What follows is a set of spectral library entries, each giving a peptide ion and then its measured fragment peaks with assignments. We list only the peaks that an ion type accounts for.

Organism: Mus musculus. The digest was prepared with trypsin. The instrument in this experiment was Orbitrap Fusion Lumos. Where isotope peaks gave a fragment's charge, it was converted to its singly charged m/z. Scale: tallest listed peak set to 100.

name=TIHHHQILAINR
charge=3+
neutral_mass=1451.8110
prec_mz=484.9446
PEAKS
158.093 = 8 "y1-NH3"
175.119 = 64 "y1"
187.144 = 85 "a2"
247.131 = 9 "int(HH-CO)"
266.125 = 8 "int(HQ)"
272.136 = 16 "y2-NH3"
275.126 = 55 "int(HH)"
289.162 = 12 "y2"
352.199 = 19 "b3"
402.246 = 22 "y3"
461.263 = 7 "a4"
473.284 = 76 "y4"
489.258 = 14 "b4"
540.244 = 35 "int(HHHQ)"
586.369 = 100 "y5"
598.322 = 17 "a5"
626.318 = 25 "b5"
699.452 = 53 "y6"
726.381 = 14 "a6"
736.365 = 8 "b6-H2O"
754.376 = 58 "b6"
810.485 = 12 "y7-NH3"
827.508 = 56 "y7"
839.466 = 12 "a7"
867.458 = 9 "b7"
964.568 = 82 "y8"
1101.631 = 25 "y9"
1238.691 = 16 "y10"
Confidence: almost certain

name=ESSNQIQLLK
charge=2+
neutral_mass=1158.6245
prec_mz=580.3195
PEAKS
129.102 = 66 "y1-H2O"
130.086 = 43 "y1-NH3"
147.113 = 100 "y1"
189.087 = 32 "a2"
199.071 = 41 "b2-H2O"
217.082 = 20 "b2"
260.197 = 61 "y2"
355.235 = 34 "int(IQL)"
373.282 = 56 "y3"
400.148 = 28 "b4-H2O"
417.170 = 17 "int(SSNQ)"
483.331 = 28 "y4-H2O"
484.315 = 30 "y4-NH3"
501.341 = 83 "y4"
528.206 = 65 "b5-H2O"
614.424 = 78 "y5"
641.292 = 25 "b6-H2O"
725.456 = 34 "y6-NH3"
742.481 = 42 "y6"
839.495 = 17 "y7-NH3"
856.525 = 36 "y7"
943.558 = 38 "y8"
Confidence: almost certain

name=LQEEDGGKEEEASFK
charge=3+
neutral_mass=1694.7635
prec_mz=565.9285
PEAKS
147.112 = 63 "y1"
225.123 = 39 "b2-NH3"
242.150 = 54 "b2"
294.181 = 34 "y2"
381.211 = 46 "y3"
452.252 = 41 "y4"
541.261 = 60 "y10(2+)"
710.333 = 27 "y6"
718.816 = 58 "y13-H2O(2+)"
719.307 = 23 "y13-NH3(2+)"
727.816 = 53 "y13(2+)"
839.378 = 66 "y7"
1196.546 = 53 "y11"
1565.663 = 100 "y14-NH3"
Confidence: almost certain